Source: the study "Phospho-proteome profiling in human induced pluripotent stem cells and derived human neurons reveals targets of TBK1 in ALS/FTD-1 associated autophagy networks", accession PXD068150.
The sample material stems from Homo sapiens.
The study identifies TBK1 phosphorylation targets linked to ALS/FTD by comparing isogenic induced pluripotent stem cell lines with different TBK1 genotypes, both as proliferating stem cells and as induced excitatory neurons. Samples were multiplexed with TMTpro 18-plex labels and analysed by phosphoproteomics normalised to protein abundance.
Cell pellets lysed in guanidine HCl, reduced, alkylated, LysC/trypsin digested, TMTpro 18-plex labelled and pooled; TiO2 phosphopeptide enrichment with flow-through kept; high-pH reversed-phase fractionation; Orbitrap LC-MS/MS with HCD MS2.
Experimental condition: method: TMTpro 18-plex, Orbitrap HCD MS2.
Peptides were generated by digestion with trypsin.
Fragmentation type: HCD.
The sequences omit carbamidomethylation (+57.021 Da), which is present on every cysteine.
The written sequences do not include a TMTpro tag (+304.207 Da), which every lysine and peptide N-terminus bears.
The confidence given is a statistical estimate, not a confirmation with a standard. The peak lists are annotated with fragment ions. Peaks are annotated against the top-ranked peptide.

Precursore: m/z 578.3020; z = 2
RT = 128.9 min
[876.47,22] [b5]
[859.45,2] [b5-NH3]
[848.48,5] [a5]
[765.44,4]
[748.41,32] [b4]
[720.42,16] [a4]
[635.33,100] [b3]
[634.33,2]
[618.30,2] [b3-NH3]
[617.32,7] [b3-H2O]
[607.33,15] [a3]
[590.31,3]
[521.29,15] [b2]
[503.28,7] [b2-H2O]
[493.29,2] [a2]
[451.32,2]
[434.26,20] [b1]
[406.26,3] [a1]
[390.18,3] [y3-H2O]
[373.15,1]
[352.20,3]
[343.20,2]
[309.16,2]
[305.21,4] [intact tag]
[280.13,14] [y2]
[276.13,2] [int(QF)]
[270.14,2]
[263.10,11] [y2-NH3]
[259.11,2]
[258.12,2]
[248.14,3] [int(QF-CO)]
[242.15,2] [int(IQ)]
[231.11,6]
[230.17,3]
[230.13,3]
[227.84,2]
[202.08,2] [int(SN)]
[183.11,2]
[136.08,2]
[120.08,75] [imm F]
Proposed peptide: ESNIQFN
ID confidence: probable
Mods: only the fixed ones | Chemical formula: C44[13C]7H79N11[15N]2O17 | Intensity explained: 90% | Bond coverage: 5 of 6 | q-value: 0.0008 | Species: Homo sapiens